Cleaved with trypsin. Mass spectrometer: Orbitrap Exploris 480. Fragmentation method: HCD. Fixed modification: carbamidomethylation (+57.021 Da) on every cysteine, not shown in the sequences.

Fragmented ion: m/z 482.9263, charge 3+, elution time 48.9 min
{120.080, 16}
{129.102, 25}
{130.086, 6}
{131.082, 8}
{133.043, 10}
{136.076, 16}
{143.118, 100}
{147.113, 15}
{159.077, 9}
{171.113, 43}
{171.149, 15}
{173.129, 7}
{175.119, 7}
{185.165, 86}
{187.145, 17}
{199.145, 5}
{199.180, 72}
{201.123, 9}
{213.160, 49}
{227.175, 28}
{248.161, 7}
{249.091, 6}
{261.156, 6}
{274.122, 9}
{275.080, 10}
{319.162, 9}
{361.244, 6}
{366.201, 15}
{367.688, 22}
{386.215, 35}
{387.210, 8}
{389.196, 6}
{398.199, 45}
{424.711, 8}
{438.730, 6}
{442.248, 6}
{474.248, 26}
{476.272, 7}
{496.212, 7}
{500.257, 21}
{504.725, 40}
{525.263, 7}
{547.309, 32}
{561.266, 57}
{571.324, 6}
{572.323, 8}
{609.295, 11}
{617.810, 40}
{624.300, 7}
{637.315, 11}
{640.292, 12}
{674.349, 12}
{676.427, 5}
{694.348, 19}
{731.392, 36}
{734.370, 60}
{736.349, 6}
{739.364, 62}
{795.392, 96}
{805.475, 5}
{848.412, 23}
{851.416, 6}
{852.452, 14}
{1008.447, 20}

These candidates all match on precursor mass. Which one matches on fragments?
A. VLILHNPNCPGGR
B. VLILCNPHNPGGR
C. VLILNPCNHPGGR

B
The counts of b and y ions that match are 8 for A, 15 for B and 10 for C.

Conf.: 99%
Peak assignments: imm(C(cam)) 133.043 | y1+ 175.119 | a2+ 185.165 | b2+ 213.160 | y6++ 319.162 | y7++ 367.688 | y4+ 386.215 | y8++ 424.711 | y9-NH3++ 496.212 | y5+ 500.257 | y9++ 504.725 | y10++ 561.266 | y11-NH3++ 609.295 | y11++ 617.810 | y6+ 637.315 | y12++ 674.349 | y7+ 734.370 | y8+ 848.412 | y9+ 1008.447
Probable second peptide in the scan: AVTM[+15.9949]ADITK (2+, m/z 483.25): y1+ 147.113 | b2+ 171.113 | y2+ 248.161 | y3+ 361.244 | y4+ 476.272 | y5+ 547.309 | y6+ 694.348 | y7+ 795.392